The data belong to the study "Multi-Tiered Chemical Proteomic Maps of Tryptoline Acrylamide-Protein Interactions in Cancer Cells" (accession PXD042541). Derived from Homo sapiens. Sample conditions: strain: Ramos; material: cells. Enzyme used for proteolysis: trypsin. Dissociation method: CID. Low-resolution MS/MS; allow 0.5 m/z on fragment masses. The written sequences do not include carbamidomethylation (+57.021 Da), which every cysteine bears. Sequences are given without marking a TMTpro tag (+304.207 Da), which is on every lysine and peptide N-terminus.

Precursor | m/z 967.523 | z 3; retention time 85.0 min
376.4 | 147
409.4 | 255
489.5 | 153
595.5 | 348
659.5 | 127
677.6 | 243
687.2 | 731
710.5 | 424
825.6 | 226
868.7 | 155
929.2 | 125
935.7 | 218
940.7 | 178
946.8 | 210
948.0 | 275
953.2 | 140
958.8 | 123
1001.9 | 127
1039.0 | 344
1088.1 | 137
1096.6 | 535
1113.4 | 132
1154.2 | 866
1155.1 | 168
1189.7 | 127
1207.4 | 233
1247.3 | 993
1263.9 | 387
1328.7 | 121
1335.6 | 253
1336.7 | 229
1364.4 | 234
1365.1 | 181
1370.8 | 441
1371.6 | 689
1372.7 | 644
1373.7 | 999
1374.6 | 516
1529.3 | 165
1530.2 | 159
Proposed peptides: {"AISTPIITAQLDKDDDADYAR": "confident, 99%"}
Chemical formula: C114[13C]14H208N28[15N]4O43
Calculated mass: 2899.5424 Da
From protein: DNA-directed RNA polymerase III subunit RPC1 (POLR3A, O14802)
Neutral mass: 2899.547 Da
Fragment ions:
409.4: y3
595.5: y5
710.5: y6
825.6: y7
687.2: y9^2+
376.4: b1
489.5: b2
677.6: b4
1039.0: b14^2+
1096.6: b15^2+
1328.7: b19^2+
659.5: b4-H2O